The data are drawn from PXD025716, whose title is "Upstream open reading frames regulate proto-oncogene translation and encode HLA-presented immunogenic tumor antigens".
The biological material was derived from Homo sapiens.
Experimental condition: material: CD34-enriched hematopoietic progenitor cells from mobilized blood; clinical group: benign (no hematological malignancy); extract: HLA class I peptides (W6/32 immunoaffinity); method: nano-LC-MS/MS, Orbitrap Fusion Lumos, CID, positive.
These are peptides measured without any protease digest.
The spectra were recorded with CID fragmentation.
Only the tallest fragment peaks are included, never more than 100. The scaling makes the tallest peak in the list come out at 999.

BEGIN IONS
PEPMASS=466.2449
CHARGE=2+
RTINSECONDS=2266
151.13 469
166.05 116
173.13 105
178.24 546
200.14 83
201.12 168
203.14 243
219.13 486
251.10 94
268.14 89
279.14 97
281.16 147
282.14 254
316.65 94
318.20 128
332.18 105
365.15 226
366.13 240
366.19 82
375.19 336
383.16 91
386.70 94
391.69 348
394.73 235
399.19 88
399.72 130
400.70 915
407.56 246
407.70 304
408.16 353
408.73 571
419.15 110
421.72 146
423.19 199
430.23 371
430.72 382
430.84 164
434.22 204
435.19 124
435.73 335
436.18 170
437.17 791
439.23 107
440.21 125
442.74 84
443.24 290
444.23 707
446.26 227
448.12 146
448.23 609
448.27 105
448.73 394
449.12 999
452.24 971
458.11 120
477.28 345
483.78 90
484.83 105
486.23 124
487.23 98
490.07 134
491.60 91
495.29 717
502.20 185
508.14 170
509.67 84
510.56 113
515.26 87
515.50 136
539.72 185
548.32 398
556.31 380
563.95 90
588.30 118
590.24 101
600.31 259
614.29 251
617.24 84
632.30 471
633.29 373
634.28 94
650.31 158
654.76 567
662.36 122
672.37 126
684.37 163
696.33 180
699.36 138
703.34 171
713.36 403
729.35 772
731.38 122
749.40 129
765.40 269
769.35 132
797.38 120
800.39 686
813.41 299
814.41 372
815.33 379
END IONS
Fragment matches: 219.13 y2 +TV, 318.20 y3 +V, 446.26 y4 +Q, 201.12 b2 +SL, 486.23 b5 +NGN, 614.29 b6 +Q, 713.36 b7 +V, 814.41 b8 +T, 696.33 b7-NH3, 797.38 b8-NH3, 173.13 a2
Best candidate: SLNGNQVTV
How sure: very likely, 90%
Modified residues: none; Chemical formula: C38H66N12O15; Matched intensity: 10%; Bonds covered: 5 of 8; Protein: Glutamine and serine-rich protein 1 (QSER1, Q2KHR3); Position in protein: 920-928; Neutral mass: 930.475 Da; Residues the ladder does not order: S1-L2, N3-N5